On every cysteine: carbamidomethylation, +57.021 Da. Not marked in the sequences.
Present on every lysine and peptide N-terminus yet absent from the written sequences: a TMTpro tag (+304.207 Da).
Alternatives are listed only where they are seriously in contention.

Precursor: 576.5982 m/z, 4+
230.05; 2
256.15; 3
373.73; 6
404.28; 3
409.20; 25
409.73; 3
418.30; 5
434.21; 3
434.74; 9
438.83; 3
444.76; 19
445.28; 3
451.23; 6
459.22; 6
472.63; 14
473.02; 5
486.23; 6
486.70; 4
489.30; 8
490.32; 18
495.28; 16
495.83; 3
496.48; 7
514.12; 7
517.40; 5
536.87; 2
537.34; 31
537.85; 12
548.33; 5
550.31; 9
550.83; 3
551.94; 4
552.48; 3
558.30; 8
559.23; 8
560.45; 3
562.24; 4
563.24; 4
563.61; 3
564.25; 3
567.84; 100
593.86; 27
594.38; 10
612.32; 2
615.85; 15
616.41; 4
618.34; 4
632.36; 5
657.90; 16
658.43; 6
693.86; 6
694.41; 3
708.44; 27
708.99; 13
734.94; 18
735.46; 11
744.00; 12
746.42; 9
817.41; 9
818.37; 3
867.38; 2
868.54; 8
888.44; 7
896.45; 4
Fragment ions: y(1) at 451.23; y(6)^2 at 537.34; y(7)^2 at 593.86; y(8)^2 at 657.90; y(9)^2 at 708.44; y(9)^3 at 472.63; y(10)^2 at 744.00; y(12)^3 at 558.30; b(1) at 404.28; b(2) at 517.40; b(3) at 632.36; b(4) at 746.42; b(5) at 817.41; b(6) at 888.44; b(7)^2 at 495.28; b(9)^2 at 615.85; b(10)^2 at 693.86; y(10)-18^2 at 734.94; b(8)-18^2 at 550.31; a(2) at 489.30; b(5) M+1 at 818.37
Rank 1: VLDNAATQIRPLQQK - 99%
Modifications: only the fixed ones
Molecular formula: C89[13C]14H177N25[15N]4O29
Calculated mass: 2302.3618 Da
Intensity explained: 41%
Backbone bonds with an ion: 11 of 14
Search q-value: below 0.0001
Protein: GH18 domain-containing protein (KY5_6635, A0A291QJM9)
Taxon: Streptomyces formicae
Precursor neutral mass: 2302.364 Da
Stretches of unproven order: P11-Q14

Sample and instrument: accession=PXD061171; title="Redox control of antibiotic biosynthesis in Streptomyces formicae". The sample comes from Streptomyces formicae. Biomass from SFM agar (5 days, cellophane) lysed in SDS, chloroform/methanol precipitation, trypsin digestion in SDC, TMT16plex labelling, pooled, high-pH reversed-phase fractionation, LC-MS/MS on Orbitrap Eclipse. Recorded for this sample: material: whole-cell biomass; medium: SFM agar; time: 5 days growth. The digest was prepared with trypsin. The instrument was Orbitrap Eclipse, and the fragmentation method was CID. MS2 resolution: low (0.5 m/z tolerance).